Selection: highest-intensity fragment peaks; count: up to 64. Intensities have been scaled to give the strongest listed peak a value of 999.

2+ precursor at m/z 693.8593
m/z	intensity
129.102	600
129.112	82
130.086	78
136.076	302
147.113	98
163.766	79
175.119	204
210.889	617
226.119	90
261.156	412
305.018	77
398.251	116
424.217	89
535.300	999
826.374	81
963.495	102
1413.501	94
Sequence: RIQHLDEAYNK
Chance of being right: 0.99
Monoisotopic mass: 1385.7052 Da
Precursor error: -0.8 ppm
Explained intensity: 70%
Bonds covered: 5 of 10
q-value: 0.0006
Order not fixed by the main ion series: R1-Q3, L5-A8
Annotation: b(4) 535.300, y(1)-H2O 129.102, y(2) 261.156, Y immonium 136.076, b(3) 398.251, b(8) 963.495, y(1) 147.113, y(3) 424.217, a(1) 129.112, y(1)-NH3 130.086

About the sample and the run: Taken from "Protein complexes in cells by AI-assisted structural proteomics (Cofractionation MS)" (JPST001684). Species sampled: Bacillus subtilis subsp. subtilis str. 168. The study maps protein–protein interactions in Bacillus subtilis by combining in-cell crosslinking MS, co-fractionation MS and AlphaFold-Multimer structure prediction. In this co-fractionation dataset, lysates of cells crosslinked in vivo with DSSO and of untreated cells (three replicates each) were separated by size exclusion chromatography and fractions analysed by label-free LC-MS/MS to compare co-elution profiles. Experimental condition: strain: 168. Peptides were produced with trypsin as the protease. MS used: Q Exactive.